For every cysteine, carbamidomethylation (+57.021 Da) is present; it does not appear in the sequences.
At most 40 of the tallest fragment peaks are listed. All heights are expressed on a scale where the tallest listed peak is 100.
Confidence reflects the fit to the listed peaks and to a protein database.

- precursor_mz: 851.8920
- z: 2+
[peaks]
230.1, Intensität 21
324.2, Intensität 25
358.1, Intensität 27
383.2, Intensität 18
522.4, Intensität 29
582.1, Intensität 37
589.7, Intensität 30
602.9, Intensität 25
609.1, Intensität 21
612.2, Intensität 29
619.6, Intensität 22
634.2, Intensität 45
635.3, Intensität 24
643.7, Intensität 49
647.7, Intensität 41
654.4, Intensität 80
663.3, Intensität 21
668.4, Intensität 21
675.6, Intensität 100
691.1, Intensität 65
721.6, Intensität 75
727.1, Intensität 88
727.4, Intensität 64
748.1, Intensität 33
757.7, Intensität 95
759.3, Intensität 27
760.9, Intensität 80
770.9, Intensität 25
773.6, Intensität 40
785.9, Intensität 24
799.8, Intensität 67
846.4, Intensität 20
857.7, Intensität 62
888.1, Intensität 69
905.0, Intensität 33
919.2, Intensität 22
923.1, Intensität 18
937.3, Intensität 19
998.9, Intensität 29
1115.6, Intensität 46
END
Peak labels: 358.1 = b3; 612.2 = b6-H2O; 846.4 = y7; 937.3 = b9-NH3
Best candidate: QNDSANLNPNPNNYK
Certainty: possible
Precursor neutral mass: 1701.769 Da

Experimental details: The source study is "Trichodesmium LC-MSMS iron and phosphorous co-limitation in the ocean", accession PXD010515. Species of origin: Trichodesmium erythraeum IMS101. Peptides were generated by digestion with trypsin. The instrument used was Orbitrap Fusion. Fragment tolerance: 0.5 m/z.